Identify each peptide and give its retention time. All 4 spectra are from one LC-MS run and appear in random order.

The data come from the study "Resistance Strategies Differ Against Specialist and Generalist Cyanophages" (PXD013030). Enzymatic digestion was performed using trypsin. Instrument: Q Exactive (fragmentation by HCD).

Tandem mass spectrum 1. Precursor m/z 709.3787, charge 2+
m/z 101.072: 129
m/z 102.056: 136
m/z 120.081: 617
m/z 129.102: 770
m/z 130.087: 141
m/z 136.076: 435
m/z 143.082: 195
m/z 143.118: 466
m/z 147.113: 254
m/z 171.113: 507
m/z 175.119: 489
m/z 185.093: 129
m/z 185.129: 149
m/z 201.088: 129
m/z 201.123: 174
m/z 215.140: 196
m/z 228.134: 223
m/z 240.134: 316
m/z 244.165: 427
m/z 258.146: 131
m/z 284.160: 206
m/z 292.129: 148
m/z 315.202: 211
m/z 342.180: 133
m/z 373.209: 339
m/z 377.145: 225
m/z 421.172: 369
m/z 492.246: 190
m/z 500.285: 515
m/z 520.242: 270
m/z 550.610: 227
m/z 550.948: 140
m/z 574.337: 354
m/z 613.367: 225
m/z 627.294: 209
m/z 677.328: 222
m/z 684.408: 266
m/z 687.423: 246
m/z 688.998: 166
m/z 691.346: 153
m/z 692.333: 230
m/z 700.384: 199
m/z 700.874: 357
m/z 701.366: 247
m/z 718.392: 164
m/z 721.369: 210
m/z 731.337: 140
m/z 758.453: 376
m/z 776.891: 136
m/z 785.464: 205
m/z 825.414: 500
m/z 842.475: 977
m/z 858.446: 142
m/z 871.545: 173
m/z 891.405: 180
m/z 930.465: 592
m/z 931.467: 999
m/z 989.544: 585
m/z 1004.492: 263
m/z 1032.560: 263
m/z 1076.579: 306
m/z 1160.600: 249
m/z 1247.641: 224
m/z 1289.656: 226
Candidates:
#1 KEQ(+0.98)C(+57.02)LALGTQLR	good, 95%
Fragment annotation:
ion	m/z
y4-NH3	500.29
y1	175.12
y7	758.45
prec-NH3 2+	700.87
y5	574.34
b2-H2O	240.13
y10	1160.60
y6	687.42
y11	1289.66
prec-H2O 2+	700.38
y8	871.55
b6	731.34
immonium E	102.06
b2	258.15
immonium Q	101.07
Elution time: 110.0 minutes

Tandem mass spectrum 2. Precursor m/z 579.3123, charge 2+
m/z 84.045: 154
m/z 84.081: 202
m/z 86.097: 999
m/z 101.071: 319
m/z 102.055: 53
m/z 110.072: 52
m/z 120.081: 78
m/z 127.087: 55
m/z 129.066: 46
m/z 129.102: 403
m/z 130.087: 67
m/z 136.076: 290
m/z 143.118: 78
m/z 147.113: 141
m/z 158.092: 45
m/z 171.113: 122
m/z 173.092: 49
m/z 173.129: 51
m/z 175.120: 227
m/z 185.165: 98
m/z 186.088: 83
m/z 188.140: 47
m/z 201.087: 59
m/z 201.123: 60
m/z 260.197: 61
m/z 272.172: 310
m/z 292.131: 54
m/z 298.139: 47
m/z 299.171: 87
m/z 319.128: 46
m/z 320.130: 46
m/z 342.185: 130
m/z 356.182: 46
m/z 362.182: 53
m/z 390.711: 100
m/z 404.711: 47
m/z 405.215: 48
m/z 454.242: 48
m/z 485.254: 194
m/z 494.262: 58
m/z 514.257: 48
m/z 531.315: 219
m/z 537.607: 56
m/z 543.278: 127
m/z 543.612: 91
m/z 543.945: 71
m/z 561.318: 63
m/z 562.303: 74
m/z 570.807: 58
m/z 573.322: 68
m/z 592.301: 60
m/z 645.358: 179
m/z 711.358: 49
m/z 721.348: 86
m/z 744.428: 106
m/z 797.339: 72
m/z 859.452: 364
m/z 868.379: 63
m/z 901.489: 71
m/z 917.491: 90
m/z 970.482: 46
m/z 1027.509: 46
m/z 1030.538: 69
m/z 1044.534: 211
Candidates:
#1 IGQN(+0.98)VNPSSIK	firm, 99%
Fragment annotation:
ion	m/z
immonium L/I	86.10
y1-H2O	129.10
y8	859.45
immonium Q	101.07
y5	531.32
y10	1044.53
immonium K-NH3	84.08
y9-H2O 2+	485.25
y6	645.36
immonium Q-NH3	84.05
y1	147.11
b2	171.11
y7	744.43
b3	299.17
int GQ	186.09
a2	143.12
y1-NH3	130.09
y2	260.20
int SI	201.12
y9 2+	494.26
int SI-CO	173.13
y10-NH3 2+	514.26
y10-NH3	1027.51
y9-NH3	970.48
int GQ-CO	158.09
Elution time: 85.0 minutes

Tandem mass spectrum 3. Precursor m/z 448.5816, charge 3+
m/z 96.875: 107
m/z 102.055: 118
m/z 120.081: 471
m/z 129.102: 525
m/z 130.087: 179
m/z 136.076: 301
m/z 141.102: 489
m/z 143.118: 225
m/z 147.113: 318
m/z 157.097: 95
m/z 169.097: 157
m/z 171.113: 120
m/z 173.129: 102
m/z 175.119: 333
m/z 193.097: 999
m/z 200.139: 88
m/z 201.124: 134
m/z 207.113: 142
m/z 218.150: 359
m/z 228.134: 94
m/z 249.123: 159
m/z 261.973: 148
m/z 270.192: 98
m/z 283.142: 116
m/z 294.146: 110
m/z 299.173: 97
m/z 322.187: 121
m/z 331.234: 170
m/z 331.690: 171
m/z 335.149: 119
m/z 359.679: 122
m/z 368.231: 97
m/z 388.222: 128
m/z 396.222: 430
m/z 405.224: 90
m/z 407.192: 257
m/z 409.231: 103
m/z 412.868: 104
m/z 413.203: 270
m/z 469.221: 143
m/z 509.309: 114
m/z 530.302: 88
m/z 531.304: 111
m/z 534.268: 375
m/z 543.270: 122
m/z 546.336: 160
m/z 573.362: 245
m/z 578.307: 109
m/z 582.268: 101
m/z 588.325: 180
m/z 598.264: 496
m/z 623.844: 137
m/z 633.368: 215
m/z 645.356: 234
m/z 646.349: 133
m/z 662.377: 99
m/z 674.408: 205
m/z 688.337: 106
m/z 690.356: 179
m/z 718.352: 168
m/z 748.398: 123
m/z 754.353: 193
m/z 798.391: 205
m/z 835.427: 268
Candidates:
#1 PAGGLISDSVGSRK	firm, 99%
Fragment annotation:
ion	m/z
y1-H2O	129.10
a2	141.10
b5	396.22
y1	147.11
y8	835.43
y6	633.37
b9	798.39
y12 2+	588.33
y1-NH3	130.09
y5	546.34
b2	169.10
y13 2+	623.84
y7	748.40
b4	283.14
b6	509.31
y10 2+	531.30
int AGGL	299.17
a5	368.23
int GGL	228.13
Elution time: 77.9 minutes

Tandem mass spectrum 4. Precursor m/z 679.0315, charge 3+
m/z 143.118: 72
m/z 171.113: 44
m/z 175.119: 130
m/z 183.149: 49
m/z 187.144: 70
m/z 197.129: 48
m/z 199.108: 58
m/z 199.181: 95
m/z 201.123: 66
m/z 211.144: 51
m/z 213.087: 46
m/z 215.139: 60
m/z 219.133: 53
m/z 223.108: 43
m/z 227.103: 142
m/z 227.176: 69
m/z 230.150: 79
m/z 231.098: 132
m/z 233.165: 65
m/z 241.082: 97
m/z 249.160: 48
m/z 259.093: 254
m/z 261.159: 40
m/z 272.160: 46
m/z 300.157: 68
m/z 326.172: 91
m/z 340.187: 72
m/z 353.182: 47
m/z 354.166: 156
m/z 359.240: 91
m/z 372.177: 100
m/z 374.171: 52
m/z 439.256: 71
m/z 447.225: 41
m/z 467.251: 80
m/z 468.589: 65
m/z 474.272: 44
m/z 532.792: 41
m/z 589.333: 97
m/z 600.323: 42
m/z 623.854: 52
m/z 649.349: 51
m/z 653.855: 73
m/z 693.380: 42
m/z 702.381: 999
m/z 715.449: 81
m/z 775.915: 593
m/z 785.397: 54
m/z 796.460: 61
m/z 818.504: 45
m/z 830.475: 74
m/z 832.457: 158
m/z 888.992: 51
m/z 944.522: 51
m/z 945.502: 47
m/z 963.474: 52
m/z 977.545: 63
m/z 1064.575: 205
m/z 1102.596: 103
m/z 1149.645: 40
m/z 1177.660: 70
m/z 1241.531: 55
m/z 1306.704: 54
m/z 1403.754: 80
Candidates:
#1 EQ(+0.98)IIFPEISFDKIDAIR	firm, 98%
Fragment annotation:
ion	m/z
y12 2+	702.38
y13 2+	775.92
b2	259.09
y9	1064.58
y14 2+	832.46
b3-H2O	354.17
int PE	227.10
a2	231.10
y1	175.12
b3	372.18
y10 2+	589.33
b2-H2O	241.08
int II-CO	199.18
y3	359.24
y6	715.45
b4-H2O	467.25
y12	1403.75
y7	830.48
y11 2+	653.86
int PEI	340.19
y10	1177.66
int II	227.18
int IDA	300.16
int IS	201.12
int IF-CO	233.17
y8	977.55
int PE-CO	199.11
y11	1306.70
int FPE	374.17
y15 2+	888.99
y16-H2O 2+	944.52
y4	474.27
y12-H2O 2+	693.38
y9 2+	532.79
int IF	261.16
Elution time: 211.4 minutes